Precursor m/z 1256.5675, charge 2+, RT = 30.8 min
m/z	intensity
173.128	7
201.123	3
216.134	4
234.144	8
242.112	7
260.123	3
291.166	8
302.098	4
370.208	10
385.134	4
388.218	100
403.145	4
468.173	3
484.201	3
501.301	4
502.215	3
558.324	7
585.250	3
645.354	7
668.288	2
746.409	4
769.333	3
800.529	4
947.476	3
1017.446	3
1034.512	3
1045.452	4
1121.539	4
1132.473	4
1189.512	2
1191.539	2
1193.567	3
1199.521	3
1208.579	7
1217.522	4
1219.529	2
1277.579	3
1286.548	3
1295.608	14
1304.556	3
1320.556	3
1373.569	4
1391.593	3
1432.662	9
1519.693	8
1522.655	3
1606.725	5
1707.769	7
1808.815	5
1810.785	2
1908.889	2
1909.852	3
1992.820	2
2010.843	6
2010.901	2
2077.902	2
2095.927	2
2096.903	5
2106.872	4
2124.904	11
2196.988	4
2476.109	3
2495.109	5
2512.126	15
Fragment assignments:
234.144 y2
291.166 y3
388.218 y4
501.301 y5
558.324 y6
645.354 y7
746.409 y8
947.476 y10
1034.512 y11
1121.539 y12
1208.579 y13
1295.608 y14
1432.662 y15
1519.693 y16
1606.725 y17
1707.769 y18
1808.815 y19
1909.852 y20
2010.901 y21
2196.988 y23
201.123 b2
502.215 b5
1217.522 b12
1304.556 b13
1391.593 b14
2124.904 b22
216.134 y2-H2O
370.208 y4-H2O
1191.539 y13-NH3
1277.579 y14-H2O
484.201 b5-H2O
585.250 b6-H2O
1199.521 b12-H2O
1286.548 b13-H2O
1373.569 b14-H2O
173.128 a2
2096.903 a22
2512.126 precursor
242.112 internal PGS
302.098 internal DGE
403.145 internal DGET
Hits:
1. TVDGETTTTSSHSSSSSNTSGLPGSK - near certain
Modifications: none
Monoisotopic mass: 2511.1209 Da
Bond coverage: 21 of 25
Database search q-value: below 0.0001
Source protein: Putative heat shock protein (G4V8X9)
Position in protein: 195-220
Protein's organism: Schistosoma mansoni
Residues whose order the peaks leave open: T1-V2, G4-E5, S17-N18, S25-K26

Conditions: This one is from Schistosoma mansoni. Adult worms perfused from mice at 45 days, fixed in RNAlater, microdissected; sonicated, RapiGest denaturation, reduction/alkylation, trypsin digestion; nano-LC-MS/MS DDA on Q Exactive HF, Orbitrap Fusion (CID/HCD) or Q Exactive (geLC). Sample details: material: male posterior third (back end); time: adult, 45 days after mouse infection; sex: male. The digest was prepared with trypsin.